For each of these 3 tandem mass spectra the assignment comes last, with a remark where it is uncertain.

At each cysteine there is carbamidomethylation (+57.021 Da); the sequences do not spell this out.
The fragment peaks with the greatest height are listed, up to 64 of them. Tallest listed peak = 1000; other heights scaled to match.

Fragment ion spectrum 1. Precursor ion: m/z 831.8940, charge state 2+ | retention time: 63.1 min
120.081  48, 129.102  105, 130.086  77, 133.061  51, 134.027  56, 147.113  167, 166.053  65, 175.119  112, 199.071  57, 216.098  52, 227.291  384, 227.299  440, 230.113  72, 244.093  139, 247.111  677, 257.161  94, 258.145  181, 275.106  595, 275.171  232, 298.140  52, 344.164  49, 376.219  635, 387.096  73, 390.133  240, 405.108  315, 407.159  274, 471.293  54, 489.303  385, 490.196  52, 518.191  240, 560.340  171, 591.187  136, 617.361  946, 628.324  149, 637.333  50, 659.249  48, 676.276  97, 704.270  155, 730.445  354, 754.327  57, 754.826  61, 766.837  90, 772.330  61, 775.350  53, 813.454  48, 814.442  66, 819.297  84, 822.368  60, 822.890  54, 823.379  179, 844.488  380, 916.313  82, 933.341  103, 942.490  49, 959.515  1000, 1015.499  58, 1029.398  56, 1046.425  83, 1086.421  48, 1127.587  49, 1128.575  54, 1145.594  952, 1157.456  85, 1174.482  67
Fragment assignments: none made
ID: unknown

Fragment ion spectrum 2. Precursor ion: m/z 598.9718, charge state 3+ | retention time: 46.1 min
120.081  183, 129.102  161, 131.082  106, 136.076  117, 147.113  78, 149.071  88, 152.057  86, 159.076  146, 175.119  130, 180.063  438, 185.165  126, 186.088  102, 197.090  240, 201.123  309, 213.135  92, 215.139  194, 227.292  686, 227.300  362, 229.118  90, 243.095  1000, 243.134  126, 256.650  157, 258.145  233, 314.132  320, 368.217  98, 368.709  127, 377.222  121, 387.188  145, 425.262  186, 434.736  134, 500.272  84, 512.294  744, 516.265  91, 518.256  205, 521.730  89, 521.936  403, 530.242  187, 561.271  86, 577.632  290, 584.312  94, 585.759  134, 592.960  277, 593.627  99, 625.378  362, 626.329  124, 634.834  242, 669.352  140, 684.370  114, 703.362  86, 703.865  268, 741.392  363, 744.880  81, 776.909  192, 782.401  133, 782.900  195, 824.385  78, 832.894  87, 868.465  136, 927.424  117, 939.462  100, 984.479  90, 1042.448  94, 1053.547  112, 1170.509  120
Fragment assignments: y4 = 512.294; y5 = 625.378; parent-CH4SO+++ = 577.632; parent-H2O+++ = 592.960; y11++ = 634.834; y13+++ = 518.256; a2 = 215.139; y3 = 425.262; y4++ = 256.650; y7 = 868.465; y7++ = 434.736; b10++ = 585.759; y1 = 175.119; y6-NH3++ = 368.709; b2 = 243.134; y6++ = 377.222; b10 = 1170.509; b8 = 927.424; y6-H2O++ = 368.217; b9 = 1042.448; y3++ = 213.135; b9++ = 521.730; y14-NH3++ = 832.894; y12++ = 703.362; y14+++ = 561.271
ID: IEM(ox)HGTLEDQLSHLR
Chance of being right: 90%
Modified residues: oxidation on M3 | Explained intensity: 36% | Peptide ends: one end was not made by the enzyme

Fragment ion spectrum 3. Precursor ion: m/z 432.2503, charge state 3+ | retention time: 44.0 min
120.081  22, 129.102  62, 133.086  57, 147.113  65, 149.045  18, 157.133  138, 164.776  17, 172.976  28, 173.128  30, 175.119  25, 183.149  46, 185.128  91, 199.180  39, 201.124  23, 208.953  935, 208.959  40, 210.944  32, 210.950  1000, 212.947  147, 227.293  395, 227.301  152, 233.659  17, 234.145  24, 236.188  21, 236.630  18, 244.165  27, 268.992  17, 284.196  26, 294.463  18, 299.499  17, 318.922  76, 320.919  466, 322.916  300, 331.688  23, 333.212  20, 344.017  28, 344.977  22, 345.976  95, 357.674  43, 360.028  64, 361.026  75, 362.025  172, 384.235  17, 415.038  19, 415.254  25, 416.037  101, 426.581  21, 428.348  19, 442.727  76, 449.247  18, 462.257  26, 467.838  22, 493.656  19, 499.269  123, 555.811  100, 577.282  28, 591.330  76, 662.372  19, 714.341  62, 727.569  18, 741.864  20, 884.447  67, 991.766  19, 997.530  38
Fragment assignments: a2 = 157.133; y9++ = 499.269; y10++ = 555.811; b2 = 185.128; y11++ = 591.330; y8++ = 442.727; y8 = 884.447; y1 = 147.113; y6 = 714.341; y1-H2O = 129.102; y6++ = 357.674; y9 = 997.530; y5 = 577.282; y4 = 462.257; y2 = 234.145; y3 = 333.212
ID: LAILGIHN(deam)EVSK
Chance of being right: 99%
Modified residues: deamidation on N8 | Explained intensity: 18%

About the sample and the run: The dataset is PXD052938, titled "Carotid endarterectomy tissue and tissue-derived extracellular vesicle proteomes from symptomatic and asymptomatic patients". Sample source (organism): Homo sapiens. Carotid endarterectomy specimens from symptomatic and asymptomatic patients were dissected into the maximally diseased plaque zone and adjacent marginal zones. Extracellular vesicles were isolated from each region and profiled by label-free proteomics alongside a subset of intact tissues. The aim is to see how the plaque vesicle proteome differs by symptom status and tissue region. Proteins were proteolysed with trypsin. Data were collected with HCD fragmentation on Orbitrap Exploris 480.